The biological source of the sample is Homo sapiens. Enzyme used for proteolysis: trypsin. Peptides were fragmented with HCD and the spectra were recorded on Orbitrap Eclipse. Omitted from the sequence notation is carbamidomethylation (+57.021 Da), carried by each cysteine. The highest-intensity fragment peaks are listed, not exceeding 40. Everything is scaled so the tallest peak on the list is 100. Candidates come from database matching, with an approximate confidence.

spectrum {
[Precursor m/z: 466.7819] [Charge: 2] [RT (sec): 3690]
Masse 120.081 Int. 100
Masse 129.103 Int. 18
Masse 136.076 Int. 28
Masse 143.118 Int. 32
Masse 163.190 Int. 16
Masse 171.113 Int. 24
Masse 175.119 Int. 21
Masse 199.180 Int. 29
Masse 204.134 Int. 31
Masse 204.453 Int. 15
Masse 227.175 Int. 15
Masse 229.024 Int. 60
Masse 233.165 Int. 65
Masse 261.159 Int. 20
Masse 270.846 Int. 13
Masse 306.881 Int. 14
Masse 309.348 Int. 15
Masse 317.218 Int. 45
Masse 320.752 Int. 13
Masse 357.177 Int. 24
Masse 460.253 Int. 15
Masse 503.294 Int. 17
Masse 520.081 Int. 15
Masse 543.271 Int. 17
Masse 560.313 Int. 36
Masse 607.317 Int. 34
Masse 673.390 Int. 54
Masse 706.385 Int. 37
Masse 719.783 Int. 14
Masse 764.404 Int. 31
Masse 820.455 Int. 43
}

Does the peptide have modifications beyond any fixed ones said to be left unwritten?
No modification to report.

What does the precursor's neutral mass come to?
931.549 Da, i.e. (m/z − 1.00728) × 2.

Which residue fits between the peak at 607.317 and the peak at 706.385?
The step is 99.068; valine (V) has residue mass 99.068 and matches it.

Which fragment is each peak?
175.12 y(1) +R; 460.25 y(4) +TPS; 607.32 y(5) +F; 706.39 y(6) +V; 227.18 b(2) +IL; 199.18 a(2); 120.08 Imm-F

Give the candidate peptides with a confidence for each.
ILVFTPSR
Estimated probability: 0.98
Alternatives: nothing close

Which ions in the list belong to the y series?
y1, y4, y5 and y6.

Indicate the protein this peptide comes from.
Endoribonuclease ZC3H12A (ZC3H12A, Q5D1E8), residues 207 to 214 (shared; other genes: 2).